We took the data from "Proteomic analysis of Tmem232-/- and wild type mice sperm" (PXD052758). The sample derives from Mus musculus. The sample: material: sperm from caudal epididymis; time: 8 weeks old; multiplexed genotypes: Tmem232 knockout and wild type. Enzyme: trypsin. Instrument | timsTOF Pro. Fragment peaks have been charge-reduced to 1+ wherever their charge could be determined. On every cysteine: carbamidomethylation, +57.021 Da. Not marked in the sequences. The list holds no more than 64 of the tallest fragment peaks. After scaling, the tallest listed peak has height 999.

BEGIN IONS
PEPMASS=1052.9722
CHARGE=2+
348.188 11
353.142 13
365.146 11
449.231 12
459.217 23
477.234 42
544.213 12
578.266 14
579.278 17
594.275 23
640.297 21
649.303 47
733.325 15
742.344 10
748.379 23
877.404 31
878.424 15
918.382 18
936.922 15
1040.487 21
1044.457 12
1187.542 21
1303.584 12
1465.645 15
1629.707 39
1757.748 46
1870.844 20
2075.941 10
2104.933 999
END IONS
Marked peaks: 578.266: y(4), 649.303: y(5) +A, 748.379: y(6) +V, 877.404: y(7) +E, 1040.487: y(8) +Y, 1187.542: y(9) +F, 594.275: y(9)(2+), 1465.645: y(11) +YD, 733.325: y(11)(2+), 1757.748: y(13) +EY, 1870.844: y(14) +L, 348.188: b(3) +SFL, 477.234: b(4) +E, 640.297: b(5) +Y, 918.382: b(7) +YD, 459.217: b(4)-H2O, 1044.457: p-NH3(2+), 2104.933: p
Potential peptides:
#1 SFLEYYDFYEVACKDR [high]
Elemental formula: C97H133N21O30S
Theoretical neutral mass: 2103.9248 Da
Cleavages seen: 10 of 15
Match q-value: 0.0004
Source protein: Ubiquitin-conjugating enzyme E2 Z (Ube2z, Q3UE37)
Order taken from the database: S1-F2, Y6-D7, C13-R16